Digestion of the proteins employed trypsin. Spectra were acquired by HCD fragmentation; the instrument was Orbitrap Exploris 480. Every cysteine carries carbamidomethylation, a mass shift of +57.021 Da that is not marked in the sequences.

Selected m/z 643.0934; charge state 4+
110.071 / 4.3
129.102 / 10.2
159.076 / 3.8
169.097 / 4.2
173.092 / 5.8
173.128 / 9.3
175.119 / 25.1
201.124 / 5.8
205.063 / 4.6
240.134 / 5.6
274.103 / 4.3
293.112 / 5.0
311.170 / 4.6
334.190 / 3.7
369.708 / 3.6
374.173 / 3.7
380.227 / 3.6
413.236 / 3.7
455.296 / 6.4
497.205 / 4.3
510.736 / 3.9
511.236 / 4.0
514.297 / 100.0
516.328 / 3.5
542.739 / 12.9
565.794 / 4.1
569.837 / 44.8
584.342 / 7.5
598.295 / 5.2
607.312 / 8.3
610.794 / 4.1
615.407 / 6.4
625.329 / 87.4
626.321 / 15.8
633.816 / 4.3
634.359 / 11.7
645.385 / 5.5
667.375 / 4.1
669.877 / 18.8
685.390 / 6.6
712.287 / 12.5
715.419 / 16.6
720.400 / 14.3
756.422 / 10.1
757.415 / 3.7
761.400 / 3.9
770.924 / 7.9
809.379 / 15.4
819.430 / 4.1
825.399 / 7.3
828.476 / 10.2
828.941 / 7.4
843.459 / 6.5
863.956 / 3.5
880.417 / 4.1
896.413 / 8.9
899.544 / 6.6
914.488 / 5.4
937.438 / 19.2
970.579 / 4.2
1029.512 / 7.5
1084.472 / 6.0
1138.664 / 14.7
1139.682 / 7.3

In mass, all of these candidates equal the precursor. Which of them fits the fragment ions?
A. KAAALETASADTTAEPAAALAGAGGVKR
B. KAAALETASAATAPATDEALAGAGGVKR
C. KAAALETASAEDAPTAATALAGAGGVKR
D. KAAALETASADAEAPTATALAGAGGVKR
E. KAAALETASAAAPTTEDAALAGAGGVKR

It's A: KAAALETASADTTAEPAAALAGAGGVKR. Matched fragment ions of the b and y series: 21 for A, 11 for B, 11 for C, 13 for D and 13 for E.

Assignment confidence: near certain
Ion assignments: y1 175.119, PAA internal 240.134, SAD internal 274.103, PAAA internal 311.170, b7-H2O^2+ 334.190, b8-H2O^2+ 369.708, y13^3+ 380.227, b5 455.296, y5 516.328, b12^2+ 565.794, y13^2+ 569.837, b6 584.342, b13-H2O^2+ 607.312, y14^2+ 634.359, b7-H2O 667.375, y15^2+ 669.877, b7 685.390, y8 715.419, y16^2+ 720.400, b8 756.422, y17^2+ 770.924, y18-H2O^2+ 819.430, b9 843.459, y19^2+ 863.956, y10 899.544, b10 914.488, y11 970.579, b11 1029.512, y13 1138.664
Likely interfering peptide: SLM(ox)GAGDDFVTR/2 at m/z 642.80, with b2 201.124, y7 809.379, y8 880.417, y9 937.438, y10 1084.472